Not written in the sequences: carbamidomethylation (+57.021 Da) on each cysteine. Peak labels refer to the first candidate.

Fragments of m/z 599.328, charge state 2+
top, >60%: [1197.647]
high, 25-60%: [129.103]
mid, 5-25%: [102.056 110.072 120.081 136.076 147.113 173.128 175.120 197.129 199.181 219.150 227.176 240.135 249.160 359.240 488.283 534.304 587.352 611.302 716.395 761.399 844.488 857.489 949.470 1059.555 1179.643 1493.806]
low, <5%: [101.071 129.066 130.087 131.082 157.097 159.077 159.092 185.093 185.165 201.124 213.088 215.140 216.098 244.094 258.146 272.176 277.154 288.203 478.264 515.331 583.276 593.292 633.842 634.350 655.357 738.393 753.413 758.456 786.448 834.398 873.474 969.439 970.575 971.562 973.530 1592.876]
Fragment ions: 101.071: immonium Q | 102.056: immonium E | 175.120: y1 | 197.129: a2 | 288.203: y2 | 359.240: y3 | 478.264: y8-18^2 | 488.283: y4 | 587.352: y5 | 593.292: b5-18 | 611.302: b5 | 716.395: y6 | 844.488: y7 | 973.530: y8 | 1197.647: parent
Candidate: [-17.0265]-QIEKEVEALR
Match confidence: very strong, 99%
Could also be: none found
Chemical formula: C52H88N14O18; Backbone bonds with an ion: 8 of 9; Protein match: Uncharacterized protein (Tb11.1380, Q4FKA8); Protein positions: 377-386; Taxon: Trypanosoma brucei; Measured neutral mass: 1196.641 Da; Order not shown by the fragments: Q1-I2

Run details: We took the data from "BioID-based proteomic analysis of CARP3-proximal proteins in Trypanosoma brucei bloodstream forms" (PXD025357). Species: Trypanosoma brucei. Sample details: material: cells; time: bloodstream form. Digestion enzyme: trypsin. Spectrometer: Q Exactive. Note that fragments of known charge are reported as if singly charged.